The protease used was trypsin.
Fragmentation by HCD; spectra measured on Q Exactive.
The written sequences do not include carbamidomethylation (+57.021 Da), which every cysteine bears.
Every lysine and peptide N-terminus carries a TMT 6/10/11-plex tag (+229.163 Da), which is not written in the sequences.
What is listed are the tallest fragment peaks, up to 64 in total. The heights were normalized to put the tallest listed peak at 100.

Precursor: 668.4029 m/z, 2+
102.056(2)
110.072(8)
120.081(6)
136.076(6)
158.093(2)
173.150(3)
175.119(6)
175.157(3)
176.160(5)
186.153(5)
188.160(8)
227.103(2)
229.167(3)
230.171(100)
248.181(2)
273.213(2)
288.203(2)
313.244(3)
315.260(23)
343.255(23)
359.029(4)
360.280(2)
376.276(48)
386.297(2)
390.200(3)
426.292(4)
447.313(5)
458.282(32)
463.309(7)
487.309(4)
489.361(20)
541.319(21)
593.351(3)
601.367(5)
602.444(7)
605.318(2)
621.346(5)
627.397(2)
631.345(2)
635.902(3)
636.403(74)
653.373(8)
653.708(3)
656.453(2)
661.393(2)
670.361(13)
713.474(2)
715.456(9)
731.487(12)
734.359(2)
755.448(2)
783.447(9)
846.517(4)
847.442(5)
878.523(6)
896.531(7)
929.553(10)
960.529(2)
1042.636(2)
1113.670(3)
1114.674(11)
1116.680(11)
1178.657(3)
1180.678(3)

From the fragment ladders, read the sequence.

The precursor ion (m/z 668.4029, charge 2+) has a neutral mass of 1334.791 Da.

Reading the y ions from the C-terminus, with water plus a proton (19.018) as the start:
y1 376.276: +357.258 = K(+229.16)
y2 489.361: +113.085 = L/I
y3 602.444: +113.083 = L/I
y4 731.487: +129.043 = E
y5 846.517: +115.030 = D
Delta (MH+ - last y): 489.28 = tentatively L/I + M(+15.99), or P + Y, after taking off the terminal +229.16, order unknown

b series, read from the N-terminus, beginning at a proton (1.007):
b1 343.255: +342.248 = L/I with the terminal +229.16
b3 605.318: +262.063 = tentatively D + M(+15.99), or M + M, order unknown
b4 734.359: +129.041 = E
b5 847.442: +113.083 = L/I
b6 960.529: +113.087 = L/I
Between the last b ion and the whole peptide (MH+ - H2O): 357.26 = K(+229.16)

Across the two ladders, b 343.255 to the complement of y 846.517: 147.03 = M(+15.99)

LM[+15.9949]DEILK is the matched peptide, and its calculated mass is 1334.789 Da. Note that the steps do not separate L from I.

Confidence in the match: 99%
Identified fragments:
m/z 102.06: E immonium
m/z 230.17: intact tag
m/z 315.26: a1
m/z 343.26: b1
m/z 376.28: y1
m/z 426.29: b2-CH4SO
m/z 489.36: y2
m/z 541.32: b3-CH4SO
m/z 602.44: y3
m/z 605.32: b3
m/z 636.40: precursor-CH4SO^2
m/z 670.36: b4-CH4SO
m/z 713.47: y4-H2O
m/z 731.49: y4
m/z 734.36: b4
m/z 783.45: b5-CH4SO
m/z 846.52: y5
m/z 847.44: b5
m/z 896.53: b6-CH4SO
m/z 929.55: y6-CH4SO
m/z 960.53: b6